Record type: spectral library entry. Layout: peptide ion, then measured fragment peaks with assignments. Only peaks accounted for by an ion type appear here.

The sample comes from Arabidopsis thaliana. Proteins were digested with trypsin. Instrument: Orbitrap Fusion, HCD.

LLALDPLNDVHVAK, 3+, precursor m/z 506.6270
MZ: 110.07 | h: 63 | annotation: imm. H
MZ: 129.10 | h: 89 | annotation: y1-18
MZ: 130.09 | h: 48 | annotation: y1-17
MZ: 147.11 | h: 99 | annotation: y1
MZ: 157.13 | h: 478 | annotation: internal-LA-28
MZ: 183.15 | h: 222 | annotation: internal-PL-28
MZ: 185.09 | h: 61 | annotation: internal-DP-28
MZ: 185.13 | h: 345 | annotation: internal-LA
MZ: 199.18 | h: 999 | annotation: a2
MZ: 200.14 | h: 38 | annotation: y2-18
MZ: 209.14 | h: 36 | annotation: internal-VH-28
MZ: 211.14 | h: 121 | annotation: internal-PL
MZ: 213.09 | h: 89 | annotation: internal-DP
MZ: 218.15 | h: 141 | annotation: y2
MZ: 227.18 | h: 557 | annotation: b2
MZ: 229.12 | h: 140 | annotation: internal-LD
MZ: 237.13 | h: 92 | annotation: internal-VH
MZ: 298.21 | h: 182 | annotation: b3
MZ: 300.16 | h: 136 | annotation: internal-ALD
MZ: 317.22 | h: 97 | annotation: y3
MZ: 326.17 | h: 63 | annotation: y6-17^2+
MZ: 440.22 | h: 113 | annotation: internal-DPLN
MZ: 454.28 | h: 166 | annotation: y4
MZ: 466.21 | h: 90 | annotation: internal-NDVH
MZ: 496.78 | h: 659 | annotation: y9^2+
MZ: 553.35 | h: 178 | annotation: y5
MZ: 554.29 | h: 88 | annotation: y10^2+
MZ: 554.79 | h: 100 | annotation: y10^2+ iso1
MZ: 646.36 | h: 42 | annotation: y12^2+
MZ: 668.37 | h: 111 | annotation: y6
MZ: 676.34 | h: 118 | annotation: internal-PLNDVH
MZ: 782.42 | h: 501 | annotation: y7
MZ: 895.50 | h: 227 | annotation: y8
MZ: 992.55 | h: 426 | annotation: y9
MZ: 1107.58 | h: 129 | annotation: y10
ID confidence: very strong

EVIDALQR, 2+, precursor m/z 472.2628
MZ: 86.10 | h: 715 | annotation: imm. L/I
MZ: 175.12 | h: 213 | annotation: y1
MZ: 201.12 | h: 714 | annotation: a2
MZ: 211.11 | h: 80 | annotation: b2-18
MZ: 229.12 | h: 335 | annotation: b2
MZ: 286.15 | h: 87 | annotation: y2-17
MZ: 300.16 | h: 97 | annotation: internal-IDA
MZ: 303.18 | h: 182 | annotation: y2
MZ: 416.26 | h: 189 | annotation: y3
MZ: 439.22 | h: 91 | annotation: b4-18
MZ: 487.30 | h: 634 | annotation: y4
MZ: 585.30 | h: 43 | annotation: y5-17
MZ: 602.33 | h: 999 | annotation: y5
MZ: 715.41 | h: 589 | annotation: y6
ID confidence: very strong

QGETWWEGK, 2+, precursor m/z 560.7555
MZ: 84.04 | h: 252 | annotation: imm. E-18
MZ: 84.08 | h: 165 | annotation: imm. K-17
MZ: 101.07 | h: 143 | annotation: a1
MZ: 102.05 | h: 230 | annotation: imm. E
MZ: 129.10 | h: 304 | annotation: y1-18
MZ: 130.09 | h: 105 | annotation: y1-17
MZ: 147.11 | h: 203 | annotation: y1
MZ: 159.09 | h: 548 | annotation: imm. W
MZ: 168.08 | h: 141 | annotation: b2-18
MZ: 169.06 | h: 167 | annotation: b2-17
MZ: 186.09 | h: 87 | annotation: b2
MZ: 186.12 | h: 132 | annotation: y2-18
MZ: 204.13 | h: 999 | annotation: y2
MZ: 260.14 | h: 90 | annotation: internal-TW-28
MZ: 288.13 | h: 114 | annotation: internal-TW
MZ: 297.12 | h: 82 | annotation: b3-18
MZ: 298.10 | h: 172 | annotation: b3-17
MZ: 315.13 | h: 57 | annotation: b3
MZ: 315.17 | h: 386 | annotation: y3-18
MZ: 316.13 | h: 80 | annotation: internal-WE
MZ: 333.18 | h: 427 | annotation: y3
MZ: 399.15 | h: 208 | annotation: b4-17
MZ: 502.23 | h: 57 | annotation: y4-17
MZ: 519.26 | h: 607 | annotation: y4
MZ: 584.25 | h: 84 | annotation: b5-18
MZ: 705.33 | h: 180 | annotation: y5
MZ: 806.38 | h: 85 | annotation: y6
ID confidence: very strong

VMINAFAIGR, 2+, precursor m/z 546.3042
MZ: 86.10 | h: 350 | annotation: imm. L/I
MZ: 87.06 | h: 25 | annotation: imm. N
MZ: 104.05 | h: 75 | annotation: imm. M
MZ: 120.08 | h: 72 | annotation: imm. F
MZ: 158.09 | h: 24 | annotation: y1-17
MZ: 175.12 | h: 91 | annotation: y1
MZ: 186.09 | h: 29 | annotation: internal-NA
MZ: 203.12 | h: 715 | annotation: a2
MZ: 215.12 | h: 42 | annotation: y2-17
MZ: 217.14 | h: 125 | annotation: internal-MI-28
MZ: 228.14 | h: 96 | annotation: internal-IN
MZ: 231.12 | h: 501 | annotation: b2
MZ: 232.14 | h: 94 | annotation: y2
MZ: 245.13 | h: 37 | annotation: internal-MI
MZ: 299.18 | h: 69 | annotation: internal-INA
MZ: 345.23 | h: 52 | annotation: y3
MZ: 359.18 | h: 32 | annotation: internal-MIN
MZ: 404.20 | h: 36 | annotation: internal-NAFA
MZ: 416.27 | h: 203 | annotation: y4
MZ: 563.34 | h: 399 | annotation: y5
MZ: 634.38 | h: 379 | annotation: y6
MZ: 731.39 | h: 36 | annotation: y7-17
MZ: 748.42 | h: 999 | annotation: y7
MZ: 844.48 | h: 93 | annotation: y8-17
MZ: 861.51 | h: 830 | annotation: y8
MZ: 992.55 | h: 99 | annotation: y9
ID confidence: very strong

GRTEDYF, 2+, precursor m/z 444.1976
MZ: 88.04 | h: 11 | annotation: imm. D
MZ: 120.08 | h: 647 | annotation: imm. F
MZ: 136.08 | h: 399 | annotation: imm. Y
MZ: 166.09 | h: 443 | annotation: y1
MZ: 197.10 | h: 45 | annotation: b2-17
MZ: 214.13 | h: 31 | annotation: b2
MZ: 315.18 | h: 15 | annotation: b3
MZ: 329.15 | h: 15 | annotation: y2
MZ: 346.12 | h: 19 | annotation: internal-TED
MZ: 541.24 | h: 32 | annotation: b5-18
MZ: 542.22 | h: 13 | annotation: b5-17
MZ: 559.25 | h: 999 | annotation: b5
MZ: 694.31 | h: 67 | annotation: a6
MZ: 704.30 | h: 11 | annotation: b6-18
MZ: 722.31 | h: 129 | annotation: b6
ID confidence: strong